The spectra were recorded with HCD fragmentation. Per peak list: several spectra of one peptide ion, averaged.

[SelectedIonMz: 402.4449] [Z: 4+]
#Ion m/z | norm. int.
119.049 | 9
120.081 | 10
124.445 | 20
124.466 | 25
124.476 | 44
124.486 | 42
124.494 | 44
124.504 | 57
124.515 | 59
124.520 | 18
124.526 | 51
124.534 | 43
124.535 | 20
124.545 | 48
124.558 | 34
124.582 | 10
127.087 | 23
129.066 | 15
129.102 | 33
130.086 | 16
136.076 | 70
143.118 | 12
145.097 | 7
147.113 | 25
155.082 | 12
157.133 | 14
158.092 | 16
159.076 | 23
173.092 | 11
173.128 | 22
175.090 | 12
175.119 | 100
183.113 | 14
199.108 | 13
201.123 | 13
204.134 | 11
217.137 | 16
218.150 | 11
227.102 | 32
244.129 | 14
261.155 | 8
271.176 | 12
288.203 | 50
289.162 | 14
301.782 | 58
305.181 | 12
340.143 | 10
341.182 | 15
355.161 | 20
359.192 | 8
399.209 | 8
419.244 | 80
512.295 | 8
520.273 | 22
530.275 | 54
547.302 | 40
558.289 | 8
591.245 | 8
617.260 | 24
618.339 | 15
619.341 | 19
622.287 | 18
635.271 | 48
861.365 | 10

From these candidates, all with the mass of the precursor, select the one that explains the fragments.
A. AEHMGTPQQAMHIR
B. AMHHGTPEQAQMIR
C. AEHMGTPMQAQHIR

Pick B, AMHHGTPEQAQMIR.

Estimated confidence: 0.99
Peaks accounted for: 158.092 y1-NH3 | 175.090 a2 | 175.119 y1 | 271.176 y2-NH3 | 288.203 y2 | 340.143 b3 | 355.161 internal PEQ | 419.244 y3 | 530.275 y4-NH3 | 547.302 y4 | 617.260 b6-H2O | 618.339 y5 | 635.271 b6 | 861.365 b8